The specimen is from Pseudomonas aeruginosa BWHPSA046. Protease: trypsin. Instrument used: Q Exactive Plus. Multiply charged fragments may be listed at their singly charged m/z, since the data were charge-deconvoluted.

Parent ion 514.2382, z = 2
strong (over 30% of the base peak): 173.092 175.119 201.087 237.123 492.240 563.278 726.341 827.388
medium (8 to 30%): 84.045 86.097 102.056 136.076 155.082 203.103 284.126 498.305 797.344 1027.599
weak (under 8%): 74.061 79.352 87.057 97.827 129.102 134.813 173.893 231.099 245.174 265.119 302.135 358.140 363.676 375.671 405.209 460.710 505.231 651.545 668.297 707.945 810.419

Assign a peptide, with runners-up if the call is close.
AETYASTER 99%

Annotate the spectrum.
immonium T: 74.061
immonium E-H2O: 84.045
immonium E: 102.056
immonium Y: 136.076
a2: 173.092
y1: 175.119
b2: 201.087
ET-CO internal: 203.103
ET internal: 231.099
TY-CO internal: 237.123
TY internal: 265.119
b3-H2O: 284.126
b3: 302.135
y6²⁺: 363.676
y3: 405.209
y4: 492.240
parent-H2O²⁺: 505.231
y5: 563.278
y6: 726.341
y7: 827.388

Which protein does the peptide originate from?
Protein tas (ALP65_00502, A0A3S3SXS9), residues 59 to 67; number of other genes with the same peptide: 8.

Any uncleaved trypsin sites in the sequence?
Missed sites: 0.

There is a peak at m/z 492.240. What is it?
The signal at m/z 492.240 corresponds to y4, namely the last 4 residues (STER), charge 1+.

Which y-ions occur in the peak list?
y1, y3, y4, y5, y6 and y7.